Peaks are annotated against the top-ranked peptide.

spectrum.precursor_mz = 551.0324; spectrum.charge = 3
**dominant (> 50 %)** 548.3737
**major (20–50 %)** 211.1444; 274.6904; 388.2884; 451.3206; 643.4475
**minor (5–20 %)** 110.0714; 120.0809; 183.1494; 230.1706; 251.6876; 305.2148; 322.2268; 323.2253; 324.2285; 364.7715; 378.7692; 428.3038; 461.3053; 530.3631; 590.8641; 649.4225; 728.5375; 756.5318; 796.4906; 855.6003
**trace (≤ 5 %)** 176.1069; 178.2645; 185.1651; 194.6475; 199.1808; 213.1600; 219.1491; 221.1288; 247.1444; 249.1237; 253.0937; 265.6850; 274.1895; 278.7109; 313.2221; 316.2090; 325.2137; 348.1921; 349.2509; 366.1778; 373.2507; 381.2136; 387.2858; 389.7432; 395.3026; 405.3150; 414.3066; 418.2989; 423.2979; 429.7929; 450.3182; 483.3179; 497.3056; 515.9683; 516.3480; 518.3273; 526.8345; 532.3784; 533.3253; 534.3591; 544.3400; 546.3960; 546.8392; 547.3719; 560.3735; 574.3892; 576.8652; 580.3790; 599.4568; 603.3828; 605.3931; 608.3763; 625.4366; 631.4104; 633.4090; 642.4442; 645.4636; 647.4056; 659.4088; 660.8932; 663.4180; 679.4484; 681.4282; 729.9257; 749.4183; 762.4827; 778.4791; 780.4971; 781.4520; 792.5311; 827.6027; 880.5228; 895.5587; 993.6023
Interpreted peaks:
* 451.3206 = y1+
* 548.3737 = y2+
* 274.6904 = y2++
* 649.4225 = y3+
* 325.2137 = y3++
* 796.4906 = y4+
* 895.5587 = y5+
* 530.3631 = b2+
* 265.6850 = b2++
* 643.4475 = b3+
* 322.2268 = b3++
* 756.5318 = b4+
* 378.7692 = b4++
* 855.6003 = b5+
* 428.3038 = b5++
* 631.4104 = y3-H2O+
* 316.2090 = y3-H2O++
* 778.4791 = y4-H2O+
* 389.7432 = y4-H2O++
* 625.4366 = b3-H2O+
* 313.2221 = b3-H2O++
* 405.3150 = a1+
* 728.5375 = a4+
* 827.6027 = a5+
* 183.1494 = int. PL-CO
* 185.1651 = int. IV-CO
* 211.1444 = int. PL
* 213.1600 = int. IV
* 219.1491 = int. VF-CO
* 221.1288 = int. FT-CO
* 247.1444 = int. VF
* 249.1237 = int. FT
* 324.2285 = int. PLI
* 348.1921 = int. VFT
* 423.2979 = int. PLIV
* 120.0809 = Imm-F
* 305.2148 = cleaved tag
Assignment: K[TMTpro]PLIVFTPK[TMTpro] (confidence 95%)
PTMs: a TMTpro tag on K1 and a TMTpro tag on K9 | Molecular formula: C68[13C]14H137N13[15N]4O17 | Calculated monoisotopic mass: 1650.0729 Da | Precursor mass error: +1.5 ppm | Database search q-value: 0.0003 | Residues whose order the peaks leave open: K1-P2

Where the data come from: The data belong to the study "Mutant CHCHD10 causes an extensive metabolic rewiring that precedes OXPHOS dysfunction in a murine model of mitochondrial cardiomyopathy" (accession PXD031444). Material from Mus musculus was analysed. The sample: material: heart. enzyme=trypsin. Run on Orbitrap Fusion Lumos, fragmented with HCD.